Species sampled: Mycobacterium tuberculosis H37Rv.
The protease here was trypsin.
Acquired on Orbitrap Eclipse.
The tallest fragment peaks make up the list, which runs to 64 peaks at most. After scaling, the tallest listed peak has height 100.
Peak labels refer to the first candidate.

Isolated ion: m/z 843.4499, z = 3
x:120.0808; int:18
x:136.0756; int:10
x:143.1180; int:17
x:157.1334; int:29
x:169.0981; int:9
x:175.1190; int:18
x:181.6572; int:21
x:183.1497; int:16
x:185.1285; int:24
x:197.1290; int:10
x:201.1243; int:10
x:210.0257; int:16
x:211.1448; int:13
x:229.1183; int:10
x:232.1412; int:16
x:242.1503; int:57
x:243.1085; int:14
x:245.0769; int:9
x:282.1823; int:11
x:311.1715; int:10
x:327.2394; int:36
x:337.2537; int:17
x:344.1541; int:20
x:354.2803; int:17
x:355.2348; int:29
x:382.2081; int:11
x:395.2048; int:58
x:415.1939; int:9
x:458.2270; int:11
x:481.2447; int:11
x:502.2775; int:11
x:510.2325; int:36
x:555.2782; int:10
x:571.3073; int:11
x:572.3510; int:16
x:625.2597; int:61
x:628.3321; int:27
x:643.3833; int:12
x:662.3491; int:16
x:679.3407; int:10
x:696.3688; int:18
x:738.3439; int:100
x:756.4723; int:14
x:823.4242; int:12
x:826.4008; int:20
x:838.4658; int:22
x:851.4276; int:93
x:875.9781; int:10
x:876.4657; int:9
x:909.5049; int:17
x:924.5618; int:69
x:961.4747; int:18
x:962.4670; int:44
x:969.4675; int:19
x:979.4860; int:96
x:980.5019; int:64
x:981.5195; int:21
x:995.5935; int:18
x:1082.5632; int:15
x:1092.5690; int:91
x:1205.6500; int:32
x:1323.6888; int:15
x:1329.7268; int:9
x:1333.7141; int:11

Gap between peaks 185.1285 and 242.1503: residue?
Gap: 57.0218 | Match: glycine (G) | Residue mass: 57.0215

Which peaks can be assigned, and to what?
175.1190 (y1 +R) | 232.1412 (y2 +G) | 395.2048 (y3 +Y) | 510.2325 (y4 +D) | 625.2597 (y5 +D) | 738.3439 (y6 +L) | 851.4276 (y7 +L) | 979.4860 (y8 +Q) | 1092.5690 (y9 +I) | 1205.6500 (y10 +L) | 1333.7141 (y11 +Q) | 185.1285 (b2 +AL) | 242.1503 (b3 +G) | 355.2348 (b4 +I) | 628.3321 (b7 +SAD) | 838.4658 (b9 +PI) | 909.5049 (b10 +A) | 1323.6888 (b14) | 961.4747 (y8-H2O) | 962.4670 (y8-NH3) | 481.2447 (y8-H2O^2) | 157.1334 (a2) | 327.2394 (a4) | 183.1497 (int PI-CO) | 201.1243 (int IS) | 211.1448 (int PI) | 243.1085 (int NQ) | 282.1823 (int PIA) | 344.1541 (int TNQ) | 415.1939 (int ATNQ) | 136.0756 (Y immonium)

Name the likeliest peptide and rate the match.
ALGISADPIAATNQLIQLLDDYGR
Confidence in the match: 0.99
Probable co-eluting peptide: IDTQLPNWWGPILAPALAGVGALR [z=3] - 229.1183 (b2) | 458.2270 (b4) | 571.3073 (b5) | 572.3510 (y6) | 756.4723 (y8) | 924.5618 (y10)